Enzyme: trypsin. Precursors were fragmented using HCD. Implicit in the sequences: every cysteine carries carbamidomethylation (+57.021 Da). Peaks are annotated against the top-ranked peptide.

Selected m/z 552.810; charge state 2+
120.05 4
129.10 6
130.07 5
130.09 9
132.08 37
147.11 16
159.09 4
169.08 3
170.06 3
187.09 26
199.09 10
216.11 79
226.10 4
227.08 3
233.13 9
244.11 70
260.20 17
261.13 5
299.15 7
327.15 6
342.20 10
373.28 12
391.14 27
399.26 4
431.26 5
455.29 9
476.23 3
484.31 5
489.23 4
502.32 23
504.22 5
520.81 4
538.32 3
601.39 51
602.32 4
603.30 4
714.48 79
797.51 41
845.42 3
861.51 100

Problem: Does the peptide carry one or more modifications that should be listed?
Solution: Reportable modification: yes; oxidation on M3.

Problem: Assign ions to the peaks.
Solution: y1 = 147.11, y2 = 260.20, y3 = 373.28, y4 = 502.32, y5 = 601.39, y6 = 714.48, y7 = 861.51, y7++ = 431.26, b2 = 244.11, b3 = 391.14, b4 = 504.22, b5 = 603.30, b7 = 845.42, y1-H2O = 129.10, y1-NH3 = 130.09, y4-H2O = 484.31, y7-CH4SO = 797.51, y7-CH4SO++ = 399.26, b2-H2O = 226.10, b3-CH4SO = 327.15, a2 = 216.11, a4 = 476.23, prec-CH4SO++ = 520.81, internal M[+15.9949]I-CO = 233.13, internal M[+15.9949]I = 261.13, internal IVE = 342.20, internal IVEI = 455.29, internal M[+15.9949]IVE = 489.23, imm(W) = 159.09

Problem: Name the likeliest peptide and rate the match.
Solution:
* GWM[+15.9949]IVEILK: very strong